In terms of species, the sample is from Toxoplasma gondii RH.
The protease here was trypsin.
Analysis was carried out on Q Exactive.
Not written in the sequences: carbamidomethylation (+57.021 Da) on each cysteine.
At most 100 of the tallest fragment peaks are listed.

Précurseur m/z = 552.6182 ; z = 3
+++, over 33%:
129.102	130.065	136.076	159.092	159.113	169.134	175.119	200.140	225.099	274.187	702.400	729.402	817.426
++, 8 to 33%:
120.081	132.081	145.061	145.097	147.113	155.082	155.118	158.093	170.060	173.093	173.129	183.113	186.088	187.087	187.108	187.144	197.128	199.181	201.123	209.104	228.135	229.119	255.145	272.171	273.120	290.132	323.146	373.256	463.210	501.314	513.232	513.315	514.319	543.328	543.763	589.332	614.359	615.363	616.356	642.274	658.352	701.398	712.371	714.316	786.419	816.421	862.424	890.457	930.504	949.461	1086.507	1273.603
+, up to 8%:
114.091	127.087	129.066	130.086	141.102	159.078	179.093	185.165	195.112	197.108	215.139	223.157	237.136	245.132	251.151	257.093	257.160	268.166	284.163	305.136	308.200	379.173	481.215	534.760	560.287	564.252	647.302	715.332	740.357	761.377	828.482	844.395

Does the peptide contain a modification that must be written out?
No, there is none to report.

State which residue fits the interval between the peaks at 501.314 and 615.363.
The observed gap, 114.049, agrees with the residue mass of asparagine (N), 114.043.

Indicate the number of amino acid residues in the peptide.
The peptide has 15 residues.

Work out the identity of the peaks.
y1-NH3 = 158.093, a2 = 159.113, y1 = 175.119, b2 = 187.108, y2-NH3 = 257.160, y2 = 274.187, b3 = 284.163, y3 = 373.256, y4 = 501.314, y5 = 615.363, y6-NH3 = 712.371, y6 = 729.402, y7 = 828.482, y11 = 1273.603

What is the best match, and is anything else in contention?
SVPVSNDEVNNQVVR, probability 0.99
Apparently also in the isolation window: ATLDSTGAIPR (2+, m/z 551.30): b2 = 173.093, y2 = 272.171, y5 = 513.315, y6 = 614.359, y7 = 701.398, y8 = 816.421